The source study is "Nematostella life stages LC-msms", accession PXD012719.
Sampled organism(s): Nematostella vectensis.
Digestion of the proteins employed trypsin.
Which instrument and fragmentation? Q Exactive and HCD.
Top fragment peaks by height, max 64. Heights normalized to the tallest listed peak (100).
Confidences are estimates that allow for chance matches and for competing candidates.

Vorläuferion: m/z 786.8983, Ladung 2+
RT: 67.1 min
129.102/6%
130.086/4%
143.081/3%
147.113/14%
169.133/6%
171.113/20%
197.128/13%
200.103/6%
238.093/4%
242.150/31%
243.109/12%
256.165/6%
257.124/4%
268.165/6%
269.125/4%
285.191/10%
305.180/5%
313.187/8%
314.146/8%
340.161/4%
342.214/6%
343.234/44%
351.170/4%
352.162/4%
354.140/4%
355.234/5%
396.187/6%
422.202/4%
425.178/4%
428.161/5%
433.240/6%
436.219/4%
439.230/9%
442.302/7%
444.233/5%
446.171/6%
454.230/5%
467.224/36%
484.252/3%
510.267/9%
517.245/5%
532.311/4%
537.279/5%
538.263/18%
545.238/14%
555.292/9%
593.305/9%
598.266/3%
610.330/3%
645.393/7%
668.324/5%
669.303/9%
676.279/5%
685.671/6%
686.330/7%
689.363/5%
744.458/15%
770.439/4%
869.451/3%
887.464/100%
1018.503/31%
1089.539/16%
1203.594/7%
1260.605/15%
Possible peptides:
  LGAAGNAMPTSC(+57.02)VPVK (prob. 99%)
Mods: carbamidomethylation on C12; Calculated mass: 1571.7800 Da; Observed mass: 1571.782 Da; Stretches of unproven order: L1-G2, P9-T10, S11-C12, P14-V15
Matched peaks:
ion	m/z
y1-18	129.102
y1-17	130.086
int. AA	143.081
y1	147.113
int. VP-28	169.133
b2	171.113
int. VP	197.128
int. GAA	200.103
b3	242.150
int. AGN	243.109
int. GAAG	257.124
a4	285.191
b4	313.187
int. AAGN	314.146
y3	343.234
y4	442.302
y8^2	444.233
int. PTSC(+57.02)	446.171
b6-17	467.224
b6	484.252
b7-18	537.279
b7-17	538.263
int. PTSC(+57.02)V	545.238
b7	555.292
b8-18	668.324
b8-17	669.303
b8	686.330
y6	689.363
y8-18	869.451
y8	887.464
y9	1018.503
y10	1089.539
y11	1203.594
y12	1260.605